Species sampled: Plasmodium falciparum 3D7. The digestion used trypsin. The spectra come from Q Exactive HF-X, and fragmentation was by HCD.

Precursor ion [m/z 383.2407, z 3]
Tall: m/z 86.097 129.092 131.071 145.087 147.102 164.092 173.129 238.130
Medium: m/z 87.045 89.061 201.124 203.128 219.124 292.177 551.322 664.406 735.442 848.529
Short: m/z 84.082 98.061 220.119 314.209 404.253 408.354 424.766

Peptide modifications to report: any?
No.

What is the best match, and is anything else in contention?
VSLLALFKEK [99%]

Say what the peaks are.
84.08 -> imm(K-NH3), 86.10 -> imm(L/I), 404.25 -> y3, 424.77 -> y7(2+), 551.32 -> y4, 664.41 -> y5, 735.44 -> y6, 848.53 -> y7

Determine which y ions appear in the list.
y3, y4, y5, y6 and y7.

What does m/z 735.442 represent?
It is y6 at m/z 735.442: the last 6 residues (ALFKEK), charge 1+.